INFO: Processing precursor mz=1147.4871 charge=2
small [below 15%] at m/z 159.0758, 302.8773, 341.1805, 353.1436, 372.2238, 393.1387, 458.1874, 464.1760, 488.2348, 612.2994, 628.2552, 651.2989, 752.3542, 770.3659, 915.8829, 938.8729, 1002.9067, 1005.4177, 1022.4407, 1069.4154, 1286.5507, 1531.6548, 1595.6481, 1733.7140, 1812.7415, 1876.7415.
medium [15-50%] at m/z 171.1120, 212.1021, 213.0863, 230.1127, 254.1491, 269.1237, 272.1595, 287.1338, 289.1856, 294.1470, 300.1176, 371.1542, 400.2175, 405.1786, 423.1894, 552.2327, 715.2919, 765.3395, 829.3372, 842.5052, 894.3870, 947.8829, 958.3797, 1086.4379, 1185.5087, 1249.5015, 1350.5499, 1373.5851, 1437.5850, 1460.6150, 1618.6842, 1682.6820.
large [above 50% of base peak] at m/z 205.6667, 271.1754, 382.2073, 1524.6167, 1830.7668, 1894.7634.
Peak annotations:
m/z 294.1470: y2 +M(+15.99)K
m/z 423.1894: y3 +Q(+0.98)
m/z 552.2327: y4 +E
m/z 715.2919: y5 +Y
m/z 829.3372: y6 +N
m/z 958.3797: y7 +E
m/z 1086.4379: y8 +Q
m/z 1249.5015: y9 +Y
m/z 1350.5499: y10 +T
m/z 1437.5850: y11 +S
m/z 1524.6167: y12 +S
m/z 1595.6481: y13 +A
m/z 1682.6820: y14 +S
m/z 1894.7634: y16 +PD
m/z 947.8829: y16^2
m/z 171.1120: b2 +LG
m/z 272.1595: b3 +T
m/z 400.2175: b4 +Q
m/z 612.2994: b6 +PD
m/z 770.3659: b8 +SA
m/z 405.1786: y3-18
m/z 488.2348: y4-64
m/z 651.2989: y5-64
m/z 765.3395: y6-64
m/z 894.3870: y7-64
m/z 1022.4407: y8-64
m/z 1069.4154: y8-17
m/z 1185.5087: y9-64
m/z 1286.5507: y10-64
m/z 1373.5851: y11-64
m/z 1460.6150: y12-64
m/z 1531.6548: y13-64
m/z 1618.6842: y14-64
m/z 1733.7140: y15-64
m/z 1830.7668: y16-64
m/z 1876.7415: y16-18
m/z 915.8829: y16-64^2
m/z 938.8729: y16-18^2
m/z 1002.9067: y17-18^2
m/z 254.1491: b3-18
m/z 382.2073: b4-18
m/z 752.3542: b8-18
m/z 372.2238: a4
m/z 159.0758: internal GT
m/z 212.1021: internal TQ-18
m/z 213.0863: internal PD
m/z 230.1127: internal TQ
m/z 269.1237: internal GTQ-18
m/z 287.1338: internal GTQ
m/z 300.1176: internal PDS
m/z 371.1542: internal PDSA
m/z 458.1874: internal PDSAS
Putative peptide: LGTQPDSASSTYQENYEQ(+0.98)M(+15.99)K, 0.99
Modified residues: deamidation on Q18 and oxidation on M19
Chemical formula: C95H144N24O40S
Calculated monoisotopic mass: 2292.9692 Da
Error: -4.2 ppm
Share of listed intensity explained: 82%
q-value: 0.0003
From protein: Methylcrotonoyl-CoA carboxylase beta chain, mitochondrial (Mccc2, Q3ULD5)
Protein's organism: Mus musculus

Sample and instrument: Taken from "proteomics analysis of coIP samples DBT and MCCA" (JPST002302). Derived from Mus musculus. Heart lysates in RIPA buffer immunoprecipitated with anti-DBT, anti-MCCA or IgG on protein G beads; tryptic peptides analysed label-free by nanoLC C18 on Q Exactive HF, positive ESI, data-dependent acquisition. Enzymatic digestion was performed using trypsin. Peptides were fragmented with HCD.